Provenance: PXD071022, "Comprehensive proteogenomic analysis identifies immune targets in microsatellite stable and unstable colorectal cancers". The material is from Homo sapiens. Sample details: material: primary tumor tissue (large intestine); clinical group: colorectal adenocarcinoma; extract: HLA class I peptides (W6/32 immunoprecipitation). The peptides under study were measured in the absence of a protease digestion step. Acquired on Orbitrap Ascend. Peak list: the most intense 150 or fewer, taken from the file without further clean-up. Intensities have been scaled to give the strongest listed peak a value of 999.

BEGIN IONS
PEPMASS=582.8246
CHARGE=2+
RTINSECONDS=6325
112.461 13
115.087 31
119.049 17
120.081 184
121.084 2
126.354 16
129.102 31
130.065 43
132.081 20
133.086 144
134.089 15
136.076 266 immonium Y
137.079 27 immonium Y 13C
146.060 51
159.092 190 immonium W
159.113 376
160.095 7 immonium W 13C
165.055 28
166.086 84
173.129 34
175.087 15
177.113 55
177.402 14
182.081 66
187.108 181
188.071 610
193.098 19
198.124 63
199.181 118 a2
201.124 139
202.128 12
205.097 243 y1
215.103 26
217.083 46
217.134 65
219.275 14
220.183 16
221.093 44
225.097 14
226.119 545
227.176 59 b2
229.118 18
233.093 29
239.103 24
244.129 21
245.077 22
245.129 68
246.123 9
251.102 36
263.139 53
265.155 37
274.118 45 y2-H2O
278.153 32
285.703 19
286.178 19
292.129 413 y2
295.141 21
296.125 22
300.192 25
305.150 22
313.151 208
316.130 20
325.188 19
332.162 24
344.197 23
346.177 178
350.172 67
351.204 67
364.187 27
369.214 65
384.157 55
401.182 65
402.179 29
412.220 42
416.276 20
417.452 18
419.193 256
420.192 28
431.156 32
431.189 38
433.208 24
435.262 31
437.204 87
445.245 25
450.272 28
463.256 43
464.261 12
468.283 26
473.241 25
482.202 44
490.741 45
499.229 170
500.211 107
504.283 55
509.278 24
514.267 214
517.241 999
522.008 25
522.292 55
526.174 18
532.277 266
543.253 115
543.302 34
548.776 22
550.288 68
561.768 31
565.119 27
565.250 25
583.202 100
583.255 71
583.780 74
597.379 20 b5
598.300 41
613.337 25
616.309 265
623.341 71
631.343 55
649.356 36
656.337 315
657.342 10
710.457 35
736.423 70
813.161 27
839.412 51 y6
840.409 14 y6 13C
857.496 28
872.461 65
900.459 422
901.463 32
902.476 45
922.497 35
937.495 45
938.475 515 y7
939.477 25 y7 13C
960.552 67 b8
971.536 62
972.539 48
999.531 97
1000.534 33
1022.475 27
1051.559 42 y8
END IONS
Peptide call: ILVDRYLSW
Estimated confidence: 98%
PTMs: none; Calculated mass: 1163.6339 Da; Precursor error: +0.6 ppm; Intensity explained: 18%; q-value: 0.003; Protein: Sphingomyelin phosphodiesterase 4 (SMPD4, Q9NXE4); Location: 225-233; Species: Homo sapiens; Neutral mass: 1163.635 Da
Apparently also in the isolation window: DEWITIDKF, charge 2, m/z 583.79; its peaks: y1 166.086, b2 245.077, b3 431.156, y4 522.292, y5 623.341, y6 736.423